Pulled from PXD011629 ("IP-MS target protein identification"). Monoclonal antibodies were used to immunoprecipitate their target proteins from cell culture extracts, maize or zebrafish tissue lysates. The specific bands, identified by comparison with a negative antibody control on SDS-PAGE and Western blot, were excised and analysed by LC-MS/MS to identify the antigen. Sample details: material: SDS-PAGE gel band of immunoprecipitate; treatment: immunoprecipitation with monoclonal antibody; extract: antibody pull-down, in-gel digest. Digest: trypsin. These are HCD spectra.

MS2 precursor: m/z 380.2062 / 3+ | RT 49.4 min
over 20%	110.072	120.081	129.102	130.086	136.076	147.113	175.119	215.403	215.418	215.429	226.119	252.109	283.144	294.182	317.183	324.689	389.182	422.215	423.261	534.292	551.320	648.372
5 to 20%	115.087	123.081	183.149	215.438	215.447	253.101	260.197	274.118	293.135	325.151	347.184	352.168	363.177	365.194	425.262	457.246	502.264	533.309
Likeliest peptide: HNLGIFYFK
Confidence: 0.80
Could also be: HNLGLFYFK, probability 0.20
These differ only by I and L, which have the same mass.
Neutral mass: 1137.597 Da
Peak labels for the first candidate: 110.072 -> Imm-H | 120.081 -> Imm-F | 129.102 -> y_1-H2O | 130.086 -> y_1-NH3 | 136.076 -> Imm-Y | 147.113 -> y_1 | 252.109 -> b_2 | 294.182 -> y_2 | 347.184 -> b_3-H2O | 365.194 -> b_3 | 422.215 -> b_4 | 457.246 -> y_3